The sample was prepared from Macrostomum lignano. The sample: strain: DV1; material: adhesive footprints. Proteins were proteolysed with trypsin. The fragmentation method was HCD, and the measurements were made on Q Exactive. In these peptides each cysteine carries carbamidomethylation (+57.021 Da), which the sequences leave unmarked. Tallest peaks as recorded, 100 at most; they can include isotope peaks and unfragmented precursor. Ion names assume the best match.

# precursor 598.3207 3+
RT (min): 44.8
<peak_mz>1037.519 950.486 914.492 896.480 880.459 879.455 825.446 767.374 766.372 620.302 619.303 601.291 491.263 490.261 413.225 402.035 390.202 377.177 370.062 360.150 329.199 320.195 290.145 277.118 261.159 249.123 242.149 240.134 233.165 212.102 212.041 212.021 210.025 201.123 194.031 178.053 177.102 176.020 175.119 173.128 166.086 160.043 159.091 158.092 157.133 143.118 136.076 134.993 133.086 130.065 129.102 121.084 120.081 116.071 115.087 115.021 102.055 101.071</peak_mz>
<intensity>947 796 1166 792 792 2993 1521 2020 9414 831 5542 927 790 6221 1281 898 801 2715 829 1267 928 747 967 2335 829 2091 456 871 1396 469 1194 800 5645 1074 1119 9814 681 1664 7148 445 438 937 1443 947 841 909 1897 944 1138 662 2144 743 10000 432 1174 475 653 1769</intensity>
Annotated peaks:
* 175.12 = y1 +R
* 290.15 = y2 +D
* 377.18 = y3 +S
* 490.26 = y4 +I
* 619.30 = y5 +E
* 766.37 = y6 +F
* 879.46 = y7 +L
* 950.49 = y8 +A
* 1037.52 = y9 +S
* 914.49 = b9
* 158.09 = y1-NH3
* 360.15 = y3-NH3
* 601.29 = y5-H2O
* 240.13 = b2-NH3
* 120.08 = b2-H2O++
* 825.45 = b8-H2O
* 413.23 = b8-H2O++
* 896.48 = b9-H2O
* 101.07 = a1
* 173.13 = internal SL-CO
* 201.12 = internal SL
* 233.17 = internal LF-CO
* 249.12 = internal FE-CO
* 261.16 = internal LF
* 277.12 = internal FE
* 390.20 = internal LFE
* 102.06 = immonium E
* 491.26 = y4 isotope
* 620.30 = y5 isotope
* 767.37 = y6 isotope
* 880.46 = y7 isotope
Hits:
1) QKLDSLASALFEISDR: almost certain
Modifications: none
Molecular formula: C78H129N21O27
Share of listed intensity explained: 64%
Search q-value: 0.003
Measured neutral mass: 1791.940 Da